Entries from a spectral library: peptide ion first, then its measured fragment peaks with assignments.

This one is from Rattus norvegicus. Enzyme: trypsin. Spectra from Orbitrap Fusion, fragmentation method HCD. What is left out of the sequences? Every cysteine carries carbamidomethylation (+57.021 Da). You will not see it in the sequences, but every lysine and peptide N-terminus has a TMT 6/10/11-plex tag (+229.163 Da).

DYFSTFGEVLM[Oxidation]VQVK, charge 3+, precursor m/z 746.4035
120.0807(61) [imm. F]; 136.0756(31) [imm. Y]; 155.1178(11); 159.0916(19); 175.1189(11)
180.1019(26); 181.5979(12); 183.1127(17); 187.0713(16) [int(GE)]; 200.1393(21)
212.1030(32); 215.1390(18); 219.1162(13); 230.1702(61) [tag ion]; 243.1340(15)
248.1808(62); 288.2031(14); 345.1981(15) [b1]; 376.2767(100) [y1]; 475.3450(63) [y2]
508.2615(34) [b2]; 586.3781(21) [y3-NH3]; 603.4039(59) [y3]; 655.3303(28) [b3]; 702.4727(41) [y4]
724.3528(16) [b4-H2O]; 742.3621(23) [b4]; 785.5096(24) [y5-CH4SO]; 825.3992(33) [b5-H2O]; 843.4105(46) [b5]
898.5947(12) [y6-CH4SO]; 990.4787(15) [b6]; 1047.4994(26) [b7]; 1048.5027(32) [b7 13C]; 1149.5498(16)
1176.5425(55) [b8]; 1177.5449(67) [b8 13C]; 1276.6140(13); 1318.7271(28); 1321.7360(22)
Confidence: confident

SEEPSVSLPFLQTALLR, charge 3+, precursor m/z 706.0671
120.0807(13) [imm. F]; 175.1190(23) [y1]; 181.5981(11); 217.1336(38) [int(PF-CO)]; 230.1703(32) [tag ion]
242.1501(5) [int(LQ)]; 245.1285(29) [int(PF)]; 271.1766(6) [y2-NH3]; 317.2028(10) [b1]; 353.1823(9)
358.2129(11) [int(LPF)]; 371.1858(6); 376.2766(17); 418.2510(8) [a2]; 446.2457(24) [b2]
459.2407(7); 472.2972(6); 472.3247(9) [y4]; 486.2718(8) [int(PFLQ)]; 489.3611(9)
490.3637(20); 547.2930(21) [a3]; 573.3721(19) [y5]; 575.2883(100) [b3]; 658.3574(5) [int(PFLQTA)]
672.3427(7) [b4]; 684.4046(5) [y6-NH3]; 701.4311(24) [y6]; 731.3784(11) [a5]; 741.3630(40) [b5-H2O]
759.3731(51) [b5]; 814.5149(28) [y7]; 830.4471(12) [a6]; 858.4417(19) [b6]; 917.4777(7) [a7]
927.4632(44) [b7-H2O]; 945.4731(28) [b7]; 961.5838(19) [y8]; 1058.5597(5) [b8]; 1058.6362(93) [y9]
Confidence: confident

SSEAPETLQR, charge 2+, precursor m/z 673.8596
158.0923(8) [y1-NH3]; 175.1189(47) [y1]; 227.1026(18) [int(PE)]; 230.1702(44) [tag ion]; 268.1405(11)
269.1246(9); 286.1510(19) [y2-NH3]; 289.2075(9) [a1]; 303.1776(9) [y2]; 310.1398(20) [int(PET-H2O)]
317.2025(16) [b1]; 328.1505(19) [int(PET)]; 404.2349(12) [b2]; 416.2617(8) [y3]; 505.2826(19) [a3]
517.3094(34) [y4]; 533.2775(66) [b3]; 576.3195(16) [a4]; 604.3145(100) [b4]; 651.8466(8)
664.8544(11) [prec-H2O(2+)]; 726.3782(13) [y6-NH3]; 743.4047(26) [y6]; 802.4145(15) [a6]; 814.4414(39) [y7]
830.4095(41) [b6]; 887.4307(8); 903.4620(10) [a7]; 913.4466(18) [b7-H2O]; 931.4572(33) [b7]
943.4835(7) [y8]; 1030.5156(19) [y9]; 1044.5409(8) [b8]; 1117.5472(23); 1171.5616(15)
1174.5717(9); 1188.5841(49); 1189.5830(49); 1191.5936(29); 1192.5908(31)
Confidence: confident

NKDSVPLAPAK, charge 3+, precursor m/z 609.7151
141.1022(4); 183.1492(21) [int(PL-CO)]; 188.1597(4); 211.1441(12) [int(PL)]; 230.1702(44) [tag ion]
272.6867(10) [y3(2+)]; 282.1814(5) [int(PLA)]; 337.2421(4); 344.2137(6) [b1]; 372.7610(11)
376.2764(38) [y1]; 386.2403(4); 408.2520(7); 408.7531(100) [b3(2+)]; 438.2717(18)
443.2635(6) [b4-H2O(2+)]; 447.3133(24) [y2]; 452.2691(56) [b4(2+)]; 478.8007(5); 487.3043(5)
487.8060(58); 501.8033(28) [b5(2+)]; 528.3351(6); 544.3663(65) [y3]; 550.3299(11) [b6(2+)]
592.8746(4); 606.8720(7) [b7(2+)]; 615.4033(25) [y4]; 658.3735(6); 661.3821(5)
728.4879(5) [y5]; 816.4953(21) [b3]; 817.4801(6); 819.4872(5); 825.5399(13) [y6]
875.5359(8) [a4]; 885.5202(4) [b4-H2O]; 903.5302(16) [b4]; 974.6036(14) [a5]; 1002.5983(8) [b5]
Confidence: confident

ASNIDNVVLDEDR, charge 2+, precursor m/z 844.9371
138.0548(8); 158.0923(23) [y1-NH3]; 175.1189(95) [y1]; 186.1236(10) [int(NV-CO)]; 186.1531(7)
188.1595(13); 202.0822(8) [int(SN)]; 214.1186(8) [int(NV)]; 217.0820(5); 229.1183(8) [int(ID)]
230.0770(12) [int(DN)]; 230.1702(100) [tag ion]; 248.1807(18); 255.1087(6); 273.1193(13) [y2-NH3]
273.2124(19) [a1]; 290.1458(30) [y2]; 301.2075(27) [b1]; 313.1874(6) [int(NVV)]; 329.1457(10) [int(DNV)]
360.2449(8) [a2]; 384.1514(6); 388.2397(20) [b2]; 401.1785(8) [y3-H2O]; 419.1886(58) [y3]
474.2878(17) [a3]; 502.2827(53) [b3]; 517.1892(5) [y4-NH3]; 534.2152(8) [y4]; 587.3718(13) [a4]
615.3668(15) [b4]; 647.2994(9) [y5]; 730.3935(60) [b5]; 746.3683(9) [y6]; 816.4407(9)
915.5084(8) [a7]; 942.4542(8) [y8-NH3]; 943.5043(18) [b7]; 959.4782(37) [y8]; 1530.7368(6)
Confidence: confident

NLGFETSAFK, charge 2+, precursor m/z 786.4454
120.0807(12) [imm. F]; 136.0757(5); 173.1494(7); 175.1562(6); 177.1020(3)
181.5984(8); 186.1528(7); 188.1595(10); 230.1700(100) [tag ion]; 230.1763(6)
247.1968(3); 248.1806(15); 315.2591(3); 316.2180(18) [a1]; 343.2541(5)
344.2130(57) [b1]; 345.1967(4); 376.2759(27) [y1]; 429.3021(16) [a2]; 457.2969(16) [b2]
487.2711(3); 514.3181(26) [b3]; 523.3439(17) [y2]; 527.3754(5); 594.3802(10) [y3]
633.3909(12) [a4]; 661.3859(15) [b4]; 681.4124(8) [y4]; 762.4327(6) [a5]; 782.4584(9) [y5]
790.4285(14) [b5]; 847.4501(4); 891.4771(7) [b6]; 911.5031(3) [y6]; 950.5130(4) [a7]
960.4921(3) [b7-H2O]; 978.5060(6) [b7]; 1115.5900(6) [y8]; 1228.6726(3) [y9]; 1413.7545(3)
Confidence: confident